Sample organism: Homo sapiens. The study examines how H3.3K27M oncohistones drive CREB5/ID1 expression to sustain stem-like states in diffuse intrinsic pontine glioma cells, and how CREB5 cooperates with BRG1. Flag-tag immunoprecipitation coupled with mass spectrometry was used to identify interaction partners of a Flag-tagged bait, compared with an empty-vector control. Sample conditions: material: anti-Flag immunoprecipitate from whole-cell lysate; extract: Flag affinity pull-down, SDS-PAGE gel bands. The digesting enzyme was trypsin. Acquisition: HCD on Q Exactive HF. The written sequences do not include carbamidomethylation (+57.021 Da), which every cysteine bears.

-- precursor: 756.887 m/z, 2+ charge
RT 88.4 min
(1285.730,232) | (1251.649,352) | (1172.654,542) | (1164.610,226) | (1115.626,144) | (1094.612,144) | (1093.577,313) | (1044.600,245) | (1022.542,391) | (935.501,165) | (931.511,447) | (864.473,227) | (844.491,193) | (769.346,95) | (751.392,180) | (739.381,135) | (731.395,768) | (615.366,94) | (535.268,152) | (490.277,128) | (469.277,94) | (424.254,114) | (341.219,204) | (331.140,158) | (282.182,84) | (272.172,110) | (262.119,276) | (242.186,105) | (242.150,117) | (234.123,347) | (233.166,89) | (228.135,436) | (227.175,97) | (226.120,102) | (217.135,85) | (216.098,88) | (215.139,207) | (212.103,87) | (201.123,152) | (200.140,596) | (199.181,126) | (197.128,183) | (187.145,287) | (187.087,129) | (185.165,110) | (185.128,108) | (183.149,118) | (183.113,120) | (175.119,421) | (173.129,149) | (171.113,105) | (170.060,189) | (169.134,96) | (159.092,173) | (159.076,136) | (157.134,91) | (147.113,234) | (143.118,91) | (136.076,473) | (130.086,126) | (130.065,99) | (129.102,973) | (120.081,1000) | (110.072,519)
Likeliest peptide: NFSAASALNFPFAR
Confidence: 0.99
Modifications: none; Formula: C70H101N19O19; Calculated mass: 1511.7521 Da; Cleavages seen: 9 of 13; Precursor neutral mass: 1511.759 Da
Ion assignments:
(1285.730,232) "?" | (1251.649,352) "y12" | (1172.654,542) "?" | (1164.610,226) "y11" | (1115.626,144) "?" | (1094.612,144) "?" | (1093.577,313) "y10" | (1044.600,245) "?" | (1022.542,391) "y9" | (935.501,165) "y8" | (931.511,447) "?" | (864.473,227) "y7" | (844.491,193) "?" | (769.346,95) "?" | (751.392,180) "y6" | (739.381,135) "?" | (731.395,768) "?" | (615.366,94) "?" | (535.268,152) "?" | (490.277,128) "y4" | (469.277,94) "?" | (424.254,114) "?" | (341.219,204) "?" | (331.140,158) "b3-H2O" | (282.182,84) "?" | (272.172,110) "?" | (262.119,276) "b2" | (242.186,105) "?" | (242.150,117) "?" | (234.123,347) "a2" | (233.166,89) "?" | (228.135,436) "?" | (227.175,97) "?" | (226.120,102) "?" | (217.135,85) "?" | (216.098,88) "?" | (215.139,207) "?" | (212.103,87) "?" | (201.123,152) "?" | (200.140,596) "?" | (199.181,126) "?" | (197.128,183) "?" | (187.145,287) "?" | (187.087,129) "?" | (185.165,110) "?" | (185.128,108) "?" | (183.149,118) "?" | (183.113,120) "?" | (175.119,421) "y1" | (173.129,149) "?" | (171.113,105) "?" | (170.060,189) "?" | (169.134,96) "?" | (159.092,173) "?" | (159.076,136) "?" | (157.134,91) "?" | (147.113,234) "?" | (143.118,91) "?" | (136.076,473) "?" | (130.086,126) "?" | (130.065,99) "?" | (129.102,973) "?" | (120.081,1000) "imm. F" | (110.072,519) "?"